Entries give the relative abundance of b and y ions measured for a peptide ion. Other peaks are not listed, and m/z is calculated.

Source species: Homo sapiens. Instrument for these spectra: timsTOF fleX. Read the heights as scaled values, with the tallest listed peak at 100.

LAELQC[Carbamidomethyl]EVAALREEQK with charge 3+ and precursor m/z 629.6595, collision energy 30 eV
275.17	43	y2
314.17	37	b3
404.21	13	y3
427.26	18	b4
472.76	46	y8^2
522.30	49	y9^2
586.82	49	y10^2
666.83	100	y11^2
689.36	10	y5
715.34	25	b6
730.86	88	y12^2
787.40	57	y13^2
802.44	20	y6
806.90	36	b14^2
844.39	42	b7
851.93	65	y14^2
873.48	23	y7
887.44	81	y15^2
944.52	25	y8
1014.49	25	b9
1043.58	13	y9
1172.63	16	y10
1332.66	44	y11

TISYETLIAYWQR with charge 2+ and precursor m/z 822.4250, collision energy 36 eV
465.23	100	b4
489.26	66	y3
594.28	36	b5
652.32	78	y4
695.32	59	b6
723.36	89	y5
808.41	79	b7
836.44	42	y6
992.53	86	b9
1050.57	79	y8
1429.71	84	y11

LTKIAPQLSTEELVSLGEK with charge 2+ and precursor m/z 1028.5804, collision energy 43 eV
333.18	100	y3
456.32	57	b4
527.36	33	b5
533.29	46	y5
865.55	55	b8
1304.69	65	y12
1529.81	27	y14

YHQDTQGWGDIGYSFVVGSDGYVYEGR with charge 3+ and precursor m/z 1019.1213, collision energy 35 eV
361.18	38	y3
524.25	54	y4
544.22	33	b4
601.28	39	y11^2
623.31	27	y5
645.26	33	b5
650.81	66	y12^2
651.28	33	b11^2
679.79	32	b12^2
724.35	54	y13^2
761.32	68	b13^2
773.32	27	b6
786.38	16	y6
804.84	60	b14^2
830.34	46	b7
843.40	54	y7
877.90	36	y16^2
878.37	52	b15^2
927.91	48	b16^2
934.45	32	y17^2
958.43	34	y8
977.44	49	b17^2
1005.95	39	b18^2
1016.42	34	b8
1020.47	100	y19^2
1045.46	16	y9
1049.47	15	b19^2
1102.48	96	y10
1106.98	30	b20^2
1188.47	31	b10
1201.55	43	y11
1217.02	27	b22^2
1266.56	11	b23^2
1300.62	40	y12
1348.09	43	b24^2
1412.61	23	b25^2

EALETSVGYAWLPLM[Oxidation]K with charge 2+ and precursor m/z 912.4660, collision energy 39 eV
294.15	71	y2
443.21	100	b4
504.29	46	y4
544.26	63	b5
617.37	11	y5
631.29	30	b6
730.36	82	b7
803.45	26	y6
874.49	69	y7
950.45	52	b9
1037.55	44	y8
1094.57	66	y9
1193.64	66	y10
1280.67	23	y11
1320.65	47	b12